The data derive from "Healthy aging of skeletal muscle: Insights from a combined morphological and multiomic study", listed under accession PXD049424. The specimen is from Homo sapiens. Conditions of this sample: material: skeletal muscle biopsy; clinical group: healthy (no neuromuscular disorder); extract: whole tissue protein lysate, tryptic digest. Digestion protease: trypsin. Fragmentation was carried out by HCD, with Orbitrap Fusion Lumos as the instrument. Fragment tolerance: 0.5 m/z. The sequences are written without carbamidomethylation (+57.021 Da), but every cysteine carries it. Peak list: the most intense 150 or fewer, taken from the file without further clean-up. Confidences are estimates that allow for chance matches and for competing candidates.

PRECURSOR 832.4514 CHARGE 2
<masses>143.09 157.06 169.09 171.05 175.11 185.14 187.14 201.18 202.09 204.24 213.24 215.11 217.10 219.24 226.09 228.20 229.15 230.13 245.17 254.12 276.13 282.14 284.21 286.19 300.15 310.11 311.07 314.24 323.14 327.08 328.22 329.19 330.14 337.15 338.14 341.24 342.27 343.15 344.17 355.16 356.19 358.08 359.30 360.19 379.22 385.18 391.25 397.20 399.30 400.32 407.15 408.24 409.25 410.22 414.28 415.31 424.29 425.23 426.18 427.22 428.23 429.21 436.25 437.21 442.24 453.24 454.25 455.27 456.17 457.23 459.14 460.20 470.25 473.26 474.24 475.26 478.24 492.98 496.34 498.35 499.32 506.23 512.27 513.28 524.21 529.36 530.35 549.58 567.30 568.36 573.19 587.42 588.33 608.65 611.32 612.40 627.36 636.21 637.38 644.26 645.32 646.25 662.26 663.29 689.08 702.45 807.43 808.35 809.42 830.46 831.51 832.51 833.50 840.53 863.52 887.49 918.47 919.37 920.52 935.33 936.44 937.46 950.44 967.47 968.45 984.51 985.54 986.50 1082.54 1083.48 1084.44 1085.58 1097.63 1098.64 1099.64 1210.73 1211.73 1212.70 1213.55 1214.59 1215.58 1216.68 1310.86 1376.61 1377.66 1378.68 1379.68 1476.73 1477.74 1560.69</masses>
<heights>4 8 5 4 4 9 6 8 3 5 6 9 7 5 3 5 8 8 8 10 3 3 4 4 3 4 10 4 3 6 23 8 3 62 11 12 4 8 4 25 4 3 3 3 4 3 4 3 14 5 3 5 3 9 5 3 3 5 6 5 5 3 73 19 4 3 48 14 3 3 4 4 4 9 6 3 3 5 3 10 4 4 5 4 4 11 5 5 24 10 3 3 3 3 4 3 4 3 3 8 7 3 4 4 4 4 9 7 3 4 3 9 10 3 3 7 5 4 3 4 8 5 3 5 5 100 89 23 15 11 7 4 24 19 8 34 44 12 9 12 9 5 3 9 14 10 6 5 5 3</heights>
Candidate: (fo)-PQTVILPGPAPWGFR - 0.90
Modifications: formylation on the N-terminus; Theoretical neutral mass: 1662.8882 Da; Error: +0.0 ppm; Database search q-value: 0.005; From protein: PDZ and LIM domain protein 3 (PDLIM3, Q53GG5); Residues the ladder does not order: P1-Q2, G8-P11, G13-F14
Fragment matches:
- 175.11: y1
- 379.22: y3
- 887.49: y8
- 984.51: y9
- 1097.63: y10
- 1210.73: y11
- 254.12: b2
- 355.16: b3
- 454.25: b4
- 567.30: b5
- 1099.64: b11
- 644.26: y5-H2O
- 967.47: y9-NH3
- 337.15: b3-H2O
- 436.25: b4-H2O
- 663.29: b6-NH3
- 1082.54: b11-NH3
- 226.09: a2
- 327.08: a3
- 426.18: a4
- 356.19: b3 iso1
- 455.27: b4 iso1
- 568.36: b5 iso1
- 1083.48: b11-NH3 iso1
- 1098.64: y10 iso1